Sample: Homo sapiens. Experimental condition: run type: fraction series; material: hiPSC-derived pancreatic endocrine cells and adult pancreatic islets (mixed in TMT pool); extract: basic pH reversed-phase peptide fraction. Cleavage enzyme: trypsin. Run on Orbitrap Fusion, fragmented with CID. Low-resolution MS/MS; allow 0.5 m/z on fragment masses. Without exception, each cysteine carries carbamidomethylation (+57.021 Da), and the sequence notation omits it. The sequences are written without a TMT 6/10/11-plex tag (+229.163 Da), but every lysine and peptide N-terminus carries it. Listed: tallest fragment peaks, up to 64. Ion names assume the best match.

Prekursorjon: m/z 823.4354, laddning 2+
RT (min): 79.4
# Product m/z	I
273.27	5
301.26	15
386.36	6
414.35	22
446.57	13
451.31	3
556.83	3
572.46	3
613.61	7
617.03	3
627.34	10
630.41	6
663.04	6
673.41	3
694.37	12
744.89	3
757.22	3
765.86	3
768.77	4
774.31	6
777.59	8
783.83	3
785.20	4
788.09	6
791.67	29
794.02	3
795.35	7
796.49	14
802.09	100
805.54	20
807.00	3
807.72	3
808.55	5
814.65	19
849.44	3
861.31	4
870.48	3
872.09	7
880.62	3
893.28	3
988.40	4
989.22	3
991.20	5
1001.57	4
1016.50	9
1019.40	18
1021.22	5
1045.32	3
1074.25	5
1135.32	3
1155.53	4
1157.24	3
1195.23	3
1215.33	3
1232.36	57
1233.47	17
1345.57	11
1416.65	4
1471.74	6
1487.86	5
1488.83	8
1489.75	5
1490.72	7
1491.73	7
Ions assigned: 627.34 [y5]; 774.31 [y6]; 861.31 [y7]; 1135.32 [y9]; 1232.36 [y10]; 1345.57 [y11]; 673.41 [y11^2]; 301.26 [b1]; 414.35 [b2]; 785.20 [b5]; 1019.40 [b7]; 1471.74 [b11]; 273.27 [a1]; 386.36 [a2]; 814.65 [precursor-18^2]; 1233.47 [y10 13C]
Match: ALPNCSFPNLQR
P(correct): 99%
Mods: only the fixed ones | Calculated mass: 1644.8609 Da | Precursor mass error: -2.8 ppm | Matched intensity: 35% | Backbone bonds with an ion: 7 of 11 | Species: Homo sapiens | Precursor neutral mass: 1644.856 Da